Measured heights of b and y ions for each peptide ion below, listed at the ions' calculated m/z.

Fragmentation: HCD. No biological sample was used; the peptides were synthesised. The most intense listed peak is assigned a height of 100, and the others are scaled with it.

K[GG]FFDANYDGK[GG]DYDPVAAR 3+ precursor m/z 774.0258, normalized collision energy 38
1483.681 [1.0] <y12>,
1320.618 [3.0] <y11>,
1205.591 [4.0] <y10>,
1148.569 [3.0] <y9>,
906.432 [18.0] <y8>,
837.389 [2.0] <b6>,
791.405 [11.0] <y7>,
723.346 [2.0] <b5>,
652.309 [2.0] <b4>,
628.341 [8.0] <y6>,
537.282 [5.0] <b3>,
513.314 [100.0] <y5>,
416.262 [2.0] <y4>,
390.214 [4.0] <b2>,
317.193 [8.0] <y3>,
257.161 [2.0] <y5(2+)>,
246.156 [4.0] <y2>,
175.119 [9.0] <y1>

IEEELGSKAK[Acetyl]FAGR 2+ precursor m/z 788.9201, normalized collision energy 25
1345.700 [4.0] <b12>,
1334.706 [12.0] <y12>,
1274.663 [7.0] <b11>,
1205.664 [14.0] <y11>,
1127.594 [13.0] <b10>,
1076.621 [31.0] <y10>,
963.537 [85.0] <y9>,
957.489 [7.0] <b9>,
906.516 [19.0] <y8>,
886.452 [8.0] <b8>,
819.484 [20.0] <y7>,
758.357 [6.0] <b7>,
732.378 [40.0] <y13(2+)>,
691.389 [43.0] <y6>,
671.325 [8.0] <b6>,
667.857 [100.0] <y12(2+)>,
620.352 [17.0] <y5>,
614.303 [17.0] <b5>,
603.336 [29.0] <y11(2+)>,
538.814 [29.0] <y10(2+)>,
501.219 [35.0] <b4>,
482.272 [2.0] <y9(2+)>,
450.246 [20.0] <y4>,
372.177 [21.0] <b3>,
303.178 [11.0] <y3>,
243.134 [20.0] <b2>,
232.140 [10.0] <y2>,
175.119 [3.0] <y1>

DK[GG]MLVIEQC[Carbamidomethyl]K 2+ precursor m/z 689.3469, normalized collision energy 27
1231.581 [2.0] <b9>,
1071.550 [3.0] <b8>,
1020.522 [100.0] <y8>,
943.492 [5.0] <b7>,
889.481 [74.0] <y7>,
814.449 [14.0] <b6>,
776.397 [74.0] <y6>,
701.365 [27.0] <b5>,
677.329 [78.0] <y5>,
631.833 [18.0] <y9(2+)>,
602.297 [26.0] <b4>,
564.245 [45.0] <y4>,
489.213 [38.0] <b3>,
435.202 [15.0] <y3>,
358.172 [31.0] <b2>,
307.143 [16.0] <y2>,
147.113 [5.0] <y1>

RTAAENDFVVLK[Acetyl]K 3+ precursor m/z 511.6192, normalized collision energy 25
1103.548 [2.0] <b10>,
1004.480 [10.0] <b9>,
905.411 [41.0] <b8>,
890.535 [4.0] <y7>,
775.508 [15.0] <y6>,
758.343 [80.0] <b7>,
643.316 [10.0] <b6>,
628.439 [71.0] <y5>,
552.278 [1.0] <b10(2+)>,
529.371 [100.0] <y4>,
529.273 [20.0] <b5>,
502.743 [6.0] <b9(2+)>,
453.209 [10.0] <b8(2+)>,
430.302 [35.0] <y3>,
400.230 [15.0] <b4>,
388.257 [6.0] <y6(2+)>,
379.675 [22.0] <b7(2+)>,
329.193 [4.0] <b3>,
322.162 [2.0] <b6(2+)>,
317.218 [15.0] <y2>,
314.723 [7.0] <y5(2+)>,
265.189 [5.0] <y4(2+)>,
265.140 [2.0] <b5(2+)>,
147.113 [3.0] <y1>

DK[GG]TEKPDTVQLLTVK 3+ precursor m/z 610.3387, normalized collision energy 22
1128.553 [6.0] <b9>,
1113.651 [12.0] <y10>,
1029.485 [6.0] <b8>,
928.437 [4.0] <b7>,
901.572 [9.0] <y8>,
800.524 [9.0] <y7>,
792.417 [5.0] <b13(2+)>,
741.894 [4.0] <b12(2+)>,
736.422 [100.0] <y13(2+)>,
716.357 [11.0] <b5>,
701.456 [45.0] <y6>,
685.898 [14.0] <y12(2+)>,
685.352 [10.0] <b11(2+)>,
628.810 [12.0] <b10(2+)>,
621.377 [9.0] <y11(2+)>,
588.262 [5.0] <b4>,
573.397 [19.0] <y5>,
564.780 [26.0] <b9(2+)>,
557.329 [22.0] <y10(2+)>,
515.246 [7.0] <b8(2+)>,
464.722 [6.0] <b7(2+)>,
460.313 [11.0] <y4>,
459.220 [7.0] <b3>,
400.766 [5.0] <y7(2+)>,
358.172 [25.0] <b2>,
351.231 [6.0] <y6(2+)>,
347.229 [8.0] <y3>,
246.181 [3.0] <y2>,
147.113 [6.0] <y1>

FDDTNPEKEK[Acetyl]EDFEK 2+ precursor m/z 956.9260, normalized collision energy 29
1766.739 [3.0] <b14>,
1637.697 [3.0] <b13>,
1490.628 [14.0] <b12>,
1434.675 [11.0] <y11>,
1375.601 [9.0] <b11>,
1320.632 [100.0] <y10>,
1246.559 [6.0] <b10>,
1223.579 [8.0] <y9>,
1094.536 [18.0] <y8>,
1076.453 [9.0] <b9>,
966.441 [26.0] <y7>,
947.411 [2.0] <b8>,
883.873 [3.0] <b14(2+)>,
883.392 [13.0] <y14(2+)>,
837.399 [24.0] <y6>,
825.878 [42.0] <y13(2+)>,
768.365 [37.0] <y12(2+)>,
745.818 [7.0] <b12(2+)>,
717.841 [18.0] <y11(2+)>,
667.293 [14.0] <y5>,
660.820 [45.0] <y10(2+)>,
623.783 [1.0] <b10(2+)>,
593.220 [20.0] <b5>,
547.772 [2.0] <y8(2+)>,
538.251 [24.0] <y4>,
479.177 [15.0] <b4>,
423.224 [35.0] <y3>,
378.130 [23.0] <b3>,
276.155 [14.0] <y2>,
263.103 [17.0] <b2>,
147.113 [23.0] <y1>